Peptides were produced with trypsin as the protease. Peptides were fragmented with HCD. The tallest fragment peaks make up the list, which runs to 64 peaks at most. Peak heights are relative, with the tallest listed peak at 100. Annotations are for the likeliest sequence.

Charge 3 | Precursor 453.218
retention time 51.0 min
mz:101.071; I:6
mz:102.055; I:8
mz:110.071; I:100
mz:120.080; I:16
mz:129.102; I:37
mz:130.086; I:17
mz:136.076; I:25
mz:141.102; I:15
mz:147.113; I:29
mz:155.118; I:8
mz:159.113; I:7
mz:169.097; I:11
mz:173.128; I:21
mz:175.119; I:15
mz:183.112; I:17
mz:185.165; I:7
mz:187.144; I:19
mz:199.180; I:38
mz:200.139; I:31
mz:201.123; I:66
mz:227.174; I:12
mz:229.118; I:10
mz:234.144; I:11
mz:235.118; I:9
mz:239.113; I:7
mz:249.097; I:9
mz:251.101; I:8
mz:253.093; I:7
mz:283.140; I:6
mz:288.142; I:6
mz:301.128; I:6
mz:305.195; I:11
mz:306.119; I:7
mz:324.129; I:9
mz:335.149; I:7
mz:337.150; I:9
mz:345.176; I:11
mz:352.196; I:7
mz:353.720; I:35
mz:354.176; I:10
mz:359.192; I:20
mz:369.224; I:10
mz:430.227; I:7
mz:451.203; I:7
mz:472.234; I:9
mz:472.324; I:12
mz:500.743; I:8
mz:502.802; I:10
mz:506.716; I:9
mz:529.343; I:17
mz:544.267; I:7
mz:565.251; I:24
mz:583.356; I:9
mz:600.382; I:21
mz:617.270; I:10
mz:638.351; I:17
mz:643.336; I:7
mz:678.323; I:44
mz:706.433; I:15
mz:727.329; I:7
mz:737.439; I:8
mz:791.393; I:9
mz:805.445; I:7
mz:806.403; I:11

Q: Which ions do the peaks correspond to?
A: 102.055 -> Imm-E, 110.071 -> Imm-H, 129.102 -> y1-18, 130.086 -> y1-17, 136.076 -> Imm-Y, 147.113 -> y1, 201.123 -> a2, 229.118 -> b2, 283.140 -> internal-NAP, 306.119 -> internal-EGH-18, 324.129 -> internal-EGH, 359.192 -> y3, 430.227 -> y4, 472.234 -> y8^2, 500.743 -> y9^2, 544.267 -> y5, 643.336 -> y6, 806.403 -> y7

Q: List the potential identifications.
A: DLEGHYVNAPDK (99%)

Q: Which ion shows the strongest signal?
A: The m/z 110.071 peak is Imm-H, meaning the immonium ion of histidine.

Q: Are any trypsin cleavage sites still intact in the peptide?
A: No.